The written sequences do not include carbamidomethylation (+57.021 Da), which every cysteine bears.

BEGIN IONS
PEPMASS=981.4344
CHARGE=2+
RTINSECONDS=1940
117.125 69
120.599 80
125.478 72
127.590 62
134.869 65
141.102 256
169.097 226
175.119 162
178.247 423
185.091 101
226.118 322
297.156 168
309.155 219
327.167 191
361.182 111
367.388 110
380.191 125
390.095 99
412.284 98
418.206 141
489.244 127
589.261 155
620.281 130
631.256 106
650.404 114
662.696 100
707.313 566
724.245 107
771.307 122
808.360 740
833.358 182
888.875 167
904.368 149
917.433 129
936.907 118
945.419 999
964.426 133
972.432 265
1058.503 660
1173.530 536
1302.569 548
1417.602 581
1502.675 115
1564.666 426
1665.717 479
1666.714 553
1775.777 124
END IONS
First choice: APQTFDEDLHTSMAGGER
Est. probability: 99%
Mods: none
Elemental formula: C81H124N24O31S
Theoretical neutral mass: 1960.8585 Da
Labelled peaks:
  141.10 a2
  169.10 b2
  175.12 y1
  226.12 internal PQ
  297.16 b3
  309.16 internal PQT-H2O
  327.17 internal PQT
  361.18 y3
  380.19 b4-H2O
  418.21 y4
  489.24 y5
  589.26 internal PQTFD
  620.28 y6
  707.31 y7
  808.36 y8
  833.36 y15²⁺
  888.88 y16-NH3²⁺
  904.37 b8
  936.91 y17-H2O²⁺
  945.42 y9
  972.43 precursor-H2O²⁺
  1058.50 y10
  1173.53 y11
  1302.57 y12
  1417.60 y13
  1564.67 y14
  1665.72 y15
  1666.71 y15 iso1
  1775.78 y16-H2O

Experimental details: Sample origin: Prevotella intermedia ATCC 25611 = DSM 20706. Recorded for this sample: strain: ATCC 25611. For digestion, trypsin was used. The instrument in this experiment was Orbitrap Fusion Lumos.